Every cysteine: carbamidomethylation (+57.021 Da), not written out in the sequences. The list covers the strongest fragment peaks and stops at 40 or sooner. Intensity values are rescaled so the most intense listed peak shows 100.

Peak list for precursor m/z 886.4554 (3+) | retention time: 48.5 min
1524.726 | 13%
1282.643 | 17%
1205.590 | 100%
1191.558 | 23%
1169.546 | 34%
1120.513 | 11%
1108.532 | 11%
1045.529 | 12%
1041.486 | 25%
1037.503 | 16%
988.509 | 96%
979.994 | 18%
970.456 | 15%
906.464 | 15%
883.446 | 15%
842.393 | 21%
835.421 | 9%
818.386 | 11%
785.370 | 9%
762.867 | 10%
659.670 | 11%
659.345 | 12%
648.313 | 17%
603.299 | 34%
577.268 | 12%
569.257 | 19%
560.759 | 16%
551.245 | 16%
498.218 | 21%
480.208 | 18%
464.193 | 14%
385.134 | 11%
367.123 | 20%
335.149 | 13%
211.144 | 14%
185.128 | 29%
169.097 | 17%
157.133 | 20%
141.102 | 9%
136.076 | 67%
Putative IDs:
1. IAAN[-17.0265]DTLPLLQNQIQAQGHAIECR	more likely than not, 70%
Observed mass: 2656.344 Da
Explained peaks: 157.13 [a2], 185.13 [b2], 211.14 [int LP], 335.15 [y2], 385.13 [int AN[-17.0265]DT], 464.19 [y3], 551.25 [b6-H2O], 569.26 [b6], 577.27 [y4], 648.31 [y5], 762.87 [y13 2+], 785.37 [y6], 818.39 [y14-NH3 2+], 842.39 [y7], 883.45 [y15 2+], 970.46 [y8], 979.99 [y17-NH3 2+], 988.51 [y17 2+], 1041.49 [y9], 1169.55 [y10], 1282.64 [y11], 1524.73 [y13]

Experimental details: The study covers Legionella pneumophila subsp. pneumophila and Legionella pneumophila subsp. pneumophila str. Philadelphia 1. Experimental condition: strain: Philadelphia 1 (ATCC 33152); extract: StrepXT affinity purification, SDS-PAGE gel band. Peptides were produced with trypsin as the protease. The experiment used Orbitrap Exploris 240 as its mass spectrometer.